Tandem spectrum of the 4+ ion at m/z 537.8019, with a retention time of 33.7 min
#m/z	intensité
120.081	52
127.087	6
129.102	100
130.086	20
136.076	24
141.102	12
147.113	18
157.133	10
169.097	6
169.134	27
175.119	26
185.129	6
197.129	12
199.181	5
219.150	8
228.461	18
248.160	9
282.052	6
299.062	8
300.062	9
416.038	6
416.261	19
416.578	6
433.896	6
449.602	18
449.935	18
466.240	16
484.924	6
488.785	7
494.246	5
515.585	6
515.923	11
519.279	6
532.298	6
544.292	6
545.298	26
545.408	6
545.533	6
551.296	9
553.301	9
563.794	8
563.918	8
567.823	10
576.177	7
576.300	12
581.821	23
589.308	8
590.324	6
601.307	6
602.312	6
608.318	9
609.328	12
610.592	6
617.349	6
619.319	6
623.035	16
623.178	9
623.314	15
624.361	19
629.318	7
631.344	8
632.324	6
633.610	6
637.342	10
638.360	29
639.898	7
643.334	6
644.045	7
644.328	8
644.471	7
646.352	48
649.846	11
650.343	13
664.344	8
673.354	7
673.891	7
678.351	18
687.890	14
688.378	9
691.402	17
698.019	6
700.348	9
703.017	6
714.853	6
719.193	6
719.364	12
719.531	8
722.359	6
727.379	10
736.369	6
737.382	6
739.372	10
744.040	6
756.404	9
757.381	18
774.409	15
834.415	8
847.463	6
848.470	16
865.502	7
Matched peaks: y_1 +R (175.119) | y_3 +QI (416.261) | y_4 +E (545.298) | y_5 +T (646.352) | y_6 +Q (774.409) | b_2 +LA (185.129) | b_8 (848.470) | b_9++ +K (488.785) | b_10++ +E (553.301) | b_11++ +G (581.821) | b_12++ +I (638.360) | b_13++ +V (687.890) | y_5-NH3 (629.318) | y_6-H2O (756.404) | y_6-NH3 (757.381) | a_2 (157.133)
ID: LAARLEGHKEGIVQTEQIR
Match confidence: 0.99
Competing matches: -
PTMs: none
Chemical formula: C92H158N30O29
Matched intensity: 24%
Bond coverage: 11 of 18
Protein's organism: Homo sapiens
Measured neutral mass: 2147.178 Da
Residues the ladder does not order: L1-A2, A3-H8, Q17-I18

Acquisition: The sample was prepared from Homo sapiens. Pull-down of endogenously NeonGreen-tagged DNA polymerase theta (Polθ) from nuclear extracts of HEK-293T knock-in cells to identify its binding partners, compared with the same beads incubated in extracts of untagged parental HEK cells. The study addresses how Polθ repairs DNA double-strand breaks in mitosis and interacts with homologous recombination proteins; three independent experiments were analysed. Sample conditions: strain: HEK-293T; material: nuclear extract; extract: mNeonGreen-Trap immunoprecipitation. Peptides were produced with trypsin as the protease. Which instrument and fragmentation? Orbitrap Exploris 480 and HCD.